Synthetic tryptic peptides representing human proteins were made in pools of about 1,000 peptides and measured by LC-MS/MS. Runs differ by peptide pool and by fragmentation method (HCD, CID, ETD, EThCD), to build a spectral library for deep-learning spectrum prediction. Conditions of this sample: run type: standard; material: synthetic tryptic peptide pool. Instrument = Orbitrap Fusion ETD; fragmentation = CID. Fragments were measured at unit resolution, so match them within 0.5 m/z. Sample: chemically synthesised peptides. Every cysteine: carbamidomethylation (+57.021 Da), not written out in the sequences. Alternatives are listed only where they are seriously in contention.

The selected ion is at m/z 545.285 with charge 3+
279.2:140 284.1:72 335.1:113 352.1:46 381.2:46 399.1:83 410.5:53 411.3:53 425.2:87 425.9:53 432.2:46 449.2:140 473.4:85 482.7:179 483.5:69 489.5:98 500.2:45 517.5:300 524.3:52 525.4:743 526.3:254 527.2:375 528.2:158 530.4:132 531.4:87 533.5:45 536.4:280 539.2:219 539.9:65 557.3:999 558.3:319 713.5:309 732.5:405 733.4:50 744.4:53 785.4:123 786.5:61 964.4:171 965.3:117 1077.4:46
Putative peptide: AVSHFFCDIPSLLK
Probability: 90%
Other contenders: n/a
Modifications: only the fixed ones; Chemical formula: C76H116N18O20S; Monoisotopic mass: 1632.8334 Da; Explained intensity: 44%; Observed mass: 1632.833 Da; Residues whose order the peaks leave open: A1-V2, S3-F6, P10-L13
Annotation: 557.3 (y5), 279.2 (y5++), 785.4 (y7), 473.4 (y8++), 732.5 (y12++), 425.2 (b7++), 964.4 (b8), 482.7 (b8++), 1077.4 (b9), 744.4 (b13++), 524.3 (b5-H2O), 530.4 (b9-H2O++), 558.3 (y5 iso1), 786.5 (y7 iso1), 965.3 (b8 iso1)